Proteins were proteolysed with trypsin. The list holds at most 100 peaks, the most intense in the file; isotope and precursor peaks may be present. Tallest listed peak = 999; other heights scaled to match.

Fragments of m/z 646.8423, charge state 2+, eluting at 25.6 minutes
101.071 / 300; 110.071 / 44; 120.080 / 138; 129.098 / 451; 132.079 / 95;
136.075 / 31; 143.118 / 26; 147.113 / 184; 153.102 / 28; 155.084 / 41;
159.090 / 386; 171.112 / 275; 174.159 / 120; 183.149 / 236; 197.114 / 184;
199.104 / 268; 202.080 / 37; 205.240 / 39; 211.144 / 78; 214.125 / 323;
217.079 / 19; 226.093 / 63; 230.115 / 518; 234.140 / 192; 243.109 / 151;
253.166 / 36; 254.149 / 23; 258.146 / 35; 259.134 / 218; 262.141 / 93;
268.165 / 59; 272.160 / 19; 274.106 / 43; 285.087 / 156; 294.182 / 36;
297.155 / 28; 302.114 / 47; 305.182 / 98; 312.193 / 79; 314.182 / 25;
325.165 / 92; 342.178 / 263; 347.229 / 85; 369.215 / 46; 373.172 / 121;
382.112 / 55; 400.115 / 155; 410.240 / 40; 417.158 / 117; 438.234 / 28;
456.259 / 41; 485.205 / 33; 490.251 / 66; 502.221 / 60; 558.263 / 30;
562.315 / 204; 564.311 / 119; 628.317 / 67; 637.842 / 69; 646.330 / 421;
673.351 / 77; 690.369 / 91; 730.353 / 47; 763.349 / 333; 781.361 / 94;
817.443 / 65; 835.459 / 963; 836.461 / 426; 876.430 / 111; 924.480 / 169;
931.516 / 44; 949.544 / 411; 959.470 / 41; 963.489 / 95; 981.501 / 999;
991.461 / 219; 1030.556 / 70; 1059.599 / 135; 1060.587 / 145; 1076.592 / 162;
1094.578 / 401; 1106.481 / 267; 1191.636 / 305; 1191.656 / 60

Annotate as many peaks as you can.
147.11 = y1, 305.18 = y3, 562.32 = y6, 690.37 = y7, 924.48 = y9, 981.50 = y10, 1094.58 = y11, 1191.64 = y12, 199.10 = b2, 312.19 = b3, 369.22 = b4, 673.35 = y7-NH3, 963.49 = y10-H2O, 1076.59 = y11-H2O, 294.18 = b3-H2O, 438.23 = b5-H2O, 171.11 = a2, 637.84 = parent-H2O^2, 254.15 = int. SLA-H2O, 258.15 = int. IGS, 268.17 = int. PIG, 272.16 = int. SLA, 101.07 = immonium Q, 120.08 = immonium F

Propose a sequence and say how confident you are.
TPIGSFQGSLASK - 0.90
Likely co-fragmented peptide: WDDISDAVEDK (2+), giving 262.14 = y2, 302.11 = b2, 490.25 = y4, 763.35 = y7, 876.43 = y8, 991.46 = y9, 1106.48 = y10